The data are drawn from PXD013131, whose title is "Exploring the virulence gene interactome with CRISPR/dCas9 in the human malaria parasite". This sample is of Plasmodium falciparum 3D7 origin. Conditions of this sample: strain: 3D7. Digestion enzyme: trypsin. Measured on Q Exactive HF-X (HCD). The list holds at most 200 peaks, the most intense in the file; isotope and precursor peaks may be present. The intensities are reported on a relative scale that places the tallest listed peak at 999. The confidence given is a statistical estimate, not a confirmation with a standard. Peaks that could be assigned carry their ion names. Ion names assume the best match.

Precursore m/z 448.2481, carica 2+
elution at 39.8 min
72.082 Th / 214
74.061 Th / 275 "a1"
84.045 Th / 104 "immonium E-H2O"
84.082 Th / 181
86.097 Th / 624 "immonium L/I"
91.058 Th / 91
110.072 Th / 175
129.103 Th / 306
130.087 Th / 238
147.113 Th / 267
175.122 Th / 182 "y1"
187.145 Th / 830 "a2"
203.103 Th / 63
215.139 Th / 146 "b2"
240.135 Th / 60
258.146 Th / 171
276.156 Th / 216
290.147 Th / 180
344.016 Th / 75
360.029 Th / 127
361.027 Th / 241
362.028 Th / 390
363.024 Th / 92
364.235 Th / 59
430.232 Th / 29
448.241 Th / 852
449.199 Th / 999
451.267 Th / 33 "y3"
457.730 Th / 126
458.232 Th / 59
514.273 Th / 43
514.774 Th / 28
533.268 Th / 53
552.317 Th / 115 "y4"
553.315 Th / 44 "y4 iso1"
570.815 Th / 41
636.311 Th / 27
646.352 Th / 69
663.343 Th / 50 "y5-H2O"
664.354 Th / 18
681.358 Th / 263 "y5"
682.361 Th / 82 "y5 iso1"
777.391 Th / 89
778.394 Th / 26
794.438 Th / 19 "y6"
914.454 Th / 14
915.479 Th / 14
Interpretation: TLETYIR
P(correct): 0.98
Precursor mass error: +0.6 ppm
Matched intensity: 33%
Cleavages seen: 5 of 6
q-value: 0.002
Source protein: Replication factor C subunit 5, putative (PF3D7_1111100, Q8IIQ1)
Location: 148-154
Species: Plasmodium falciparum
Precursor neutral mass: 894.482 Da
Probable co-eluting peptide: TTLLHMLKDDR, charge 3, m/z 448.24; its peaks: b2 at 203.103; y2 at 290.147; y4 at 533.268; y5 at 646.352; y6 at 777.391; y7 at 914.454